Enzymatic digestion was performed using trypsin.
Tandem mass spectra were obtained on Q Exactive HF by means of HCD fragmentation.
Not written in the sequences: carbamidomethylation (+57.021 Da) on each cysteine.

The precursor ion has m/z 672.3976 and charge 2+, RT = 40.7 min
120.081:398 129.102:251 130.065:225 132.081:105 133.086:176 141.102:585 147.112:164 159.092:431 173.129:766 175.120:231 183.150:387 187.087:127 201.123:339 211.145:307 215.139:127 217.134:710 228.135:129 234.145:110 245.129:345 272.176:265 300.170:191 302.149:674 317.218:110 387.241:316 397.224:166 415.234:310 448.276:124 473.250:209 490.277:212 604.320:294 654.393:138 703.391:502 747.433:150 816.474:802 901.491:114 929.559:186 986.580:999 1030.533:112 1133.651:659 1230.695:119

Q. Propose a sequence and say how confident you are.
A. IPFGIIVNPFAR - 99%

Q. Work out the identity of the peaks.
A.
175.120,y1
490.277,y4
604.320,y5
703.391,y6
816.474,y7
929.559,y8
986.580,y9
1133.651,y10
1230.695,y11
211.145,b2
415.234,b4
473.250,y4-NH3
397.224,b4-H2O
183.150,a2
387.241,a4
217.134,internal PF-CO
245.129,internal PF
302.149,internal PFG
120.081,imm. F

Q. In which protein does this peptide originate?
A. Protein transport protein Sec24B, putative (PF3D7_0405100, C0H489), residues 443 to 454.

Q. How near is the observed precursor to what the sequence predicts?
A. The expected m/z is 672.3953, making the error +3.3 ppm.

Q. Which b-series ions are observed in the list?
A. b2 and b4.

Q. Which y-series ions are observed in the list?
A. y1, y4, y5, y6, y7, y8, y9, y10 and y11.